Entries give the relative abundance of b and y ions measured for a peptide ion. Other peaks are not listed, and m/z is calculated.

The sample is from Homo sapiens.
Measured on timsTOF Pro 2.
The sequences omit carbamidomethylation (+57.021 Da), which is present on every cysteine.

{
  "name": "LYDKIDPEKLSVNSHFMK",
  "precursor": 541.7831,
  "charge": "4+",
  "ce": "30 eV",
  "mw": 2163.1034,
  "mass_to_charge": [1416.730, 1319.678, 1102.578, 1062.540, 949.456, 862.424, 801.922, 763.356, 748.388, 708.869, 660.342, 649.313, 633.361, 595.821, 562.281, 520.277, 425.222, 392.182, 374.697, 278.153],
  "intensity": [0.75, 0.46, 0.38, 0.48, 0.16, 0.48, 0.94, 0.71, 0.17, 0.52, 0.81, 1.00, 0.54, 0.75, 0.63, 0.35, 0.24, 0.19, 0.22, 0.44],
  "ion": ["y12", "y11", "b9", "y9", "y8", "y7", "b14++", "y6", "b6", "y12++", "y11++", "y5", "b5", "y10++", "y4", "b4", "y3", "b3", "b6++", "y2"]
}

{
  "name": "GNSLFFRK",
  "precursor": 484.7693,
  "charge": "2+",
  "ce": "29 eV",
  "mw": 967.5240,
  "mass_to_charge": [797.467, 710.435, 597.351, 450.282, 259.104],
  "intensity": [0.29, 0.38, 1.00, 0.55, 0.11],
  "ion": ["y6", "y5", "y4", "y3", "b3"]
}

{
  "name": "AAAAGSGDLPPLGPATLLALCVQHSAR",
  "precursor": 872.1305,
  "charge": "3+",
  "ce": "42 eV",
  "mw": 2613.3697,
  "mass_to_charge": [1368.742, 1267.694, 1165.618, 1154.610, 1137.107, 1093.591, 1078.553, 1065.080, 1041.526, 1007.567, 970.489, 951.025, 902.499, 857.405, 768.919, 714.342, 697.374, 684.874, 634.351, 601.258, 577.809, 521.267, 470.247, 429.209, 429.206, 333.188, 285.156],
  "intensity": [0.23, 0.26, 0.16, 0.10, 0.12, 0.13, 0.06, 0.24, 0.22, 0.13, 0.06, 1.00, 0.14, 0.20, 0.22, 0.24, 0.12, 0.06, 0.22, 0.36, 0.07, 0.07, 0.28, 0.08, 0.25, 0.23, 0.13],
  "ion": ["y12", "y11", "y23++", "y10", "y22++", "y21++", "b13", "y20++", "y9", "y19++", "y8", "y18++", "y17++", "y7", "y14++", "b9", "y6", "y12++", "y11++", "b8", "y10++", "y9++", "y4", "b6", "y7++", "y3", "b4"]
}

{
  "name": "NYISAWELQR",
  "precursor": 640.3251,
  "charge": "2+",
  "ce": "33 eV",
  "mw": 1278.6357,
  "mass_to_charge": [1002.537, 889.453, 802.421, 735.346, 731.383, 549.267, 545.304, 478.230, 416.262, 391.198, 303.178, 278.114],
  "intensity": [0.46, 1.00, 0.30, 0.15, 0.32, 0.07, 0.22, 0.15, 0.19, 0.27, 0.29, 0.46],
  "ion": ["y8", "y7", "y6", "b6", "y5", "b5", "y4", "b4", "y3", "b3", "y2", "b2"]
}